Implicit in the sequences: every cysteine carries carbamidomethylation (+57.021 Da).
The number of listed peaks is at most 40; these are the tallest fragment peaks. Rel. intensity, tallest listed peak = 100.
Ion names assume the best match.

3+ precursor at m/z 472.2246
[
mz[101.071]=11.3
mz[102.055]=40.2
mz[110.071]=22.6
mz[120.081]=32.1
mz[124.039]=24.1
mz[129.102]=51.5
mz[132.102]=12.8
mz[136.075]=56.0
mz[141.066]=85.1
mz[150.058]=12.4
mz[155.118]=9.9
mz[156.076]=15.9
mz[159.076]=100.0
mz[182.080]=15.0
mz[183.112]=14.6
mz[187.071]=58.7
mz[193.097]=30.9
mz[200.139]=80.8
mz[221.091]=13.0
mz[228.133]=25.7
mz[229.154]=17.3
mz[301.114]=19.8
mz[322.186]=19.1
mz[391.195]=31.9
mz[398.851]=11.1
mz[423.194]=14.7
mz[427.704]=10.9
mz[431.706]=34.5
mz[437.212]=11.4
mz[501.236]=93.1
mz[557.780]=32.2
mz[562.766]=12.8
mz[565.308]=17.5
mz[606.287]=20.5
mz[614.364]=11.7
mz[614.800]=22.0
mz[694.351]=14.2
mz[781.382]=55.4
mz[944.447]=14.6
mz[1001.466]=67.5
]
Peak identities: immonium E at 102.055 | immonium F at 120.081 | immonium Y at 136.075 | a2 at 159.076 | b2 at 187.071 | int GY-CO at 193.097 | int NI-CO at 200.139 | int GY at 221.091 | int NI at 228.133 | b3 at 301.114 | y2 at 322.186 | y6²⁺ at 391.195 | y3 at 437.212 | y8²⁺ at 501.236 | y9²⁺ at 557.780 | y4 at 565.308 | y10-NH3²⁺ at 606.287 | y10²⁺ at 614.800 | y5 at 694.351 | y6 at 781.382 | y7 at 944.447 | y8 at 1001.466
Assignment: GENIGYSEKDRF
ID confidence: 99%
PTMs: none | Elemental formula: C61H91N17O22 | Matched intensity: 69% | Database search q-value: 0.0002

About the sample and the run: The biological source of the sample is Homo sapiens. Conditions of this sample: material: prefrontal cortex, sarkosyl-insoluble filament extract; clinical group: FTLD-TDP type C; extract: sarkosyl-insoluble, chymotrypsin digest; fraction: 1. Enzymatic digestion was performed using chymotrypsin. The fragmentation method was HCD, and the measurements were made on Q Exactive Plus.